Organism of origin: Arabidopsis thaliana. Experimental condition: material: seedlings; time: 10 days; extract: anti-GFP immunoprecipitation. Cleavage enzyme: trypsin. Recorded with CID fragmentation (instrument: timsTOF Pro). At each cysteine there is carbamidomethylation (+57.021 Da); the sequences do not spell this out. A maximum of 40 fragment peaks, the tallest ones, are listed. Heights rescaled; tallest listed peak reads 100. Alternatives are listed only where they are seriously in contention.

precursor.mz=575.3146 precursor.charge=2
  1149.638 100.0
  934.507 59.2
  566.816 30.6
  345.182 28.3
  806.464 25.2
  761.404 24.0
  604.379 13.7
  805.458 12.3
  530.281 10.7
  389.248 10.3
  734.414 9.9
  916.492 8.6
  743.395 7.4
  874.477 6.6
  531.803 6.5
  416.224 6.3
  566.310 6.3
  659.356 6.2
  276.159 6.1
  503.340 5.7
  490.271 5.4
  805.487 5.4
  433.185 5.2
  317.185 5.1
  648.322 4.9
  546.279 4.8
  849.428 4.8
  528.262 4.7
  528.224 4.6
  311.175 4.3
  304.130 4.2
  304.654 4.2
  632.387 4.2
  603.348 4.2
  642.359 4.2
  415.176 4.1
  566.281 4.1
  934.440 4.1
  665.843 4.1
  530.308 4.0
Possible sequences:
* SKEAMTLIEK (99%)
Mods: none
Calculated mass: 1148.6111 Da
Precursor mass error: +3.1 ppm
Intensity explained: 70%
Bonds covered: 7 of 9
Residues whose order the peaks leave open: M5-T6, E9-K10
Ions assigned: 276.16 y2, 389.25 y3, 734.41 y6, 805.46 y7, 934.51 y8, 531.80 y9++, 345.18 b3, 416.22 b4, 648.32 b6, 761.40 b7, 874.48 b8, 916.49 y8-H2O, 743.40 b7-H2O, 317.19 a3, 566.31 precursor-H2O++, 566.82 precursor-NH3++, 1149.64 precursor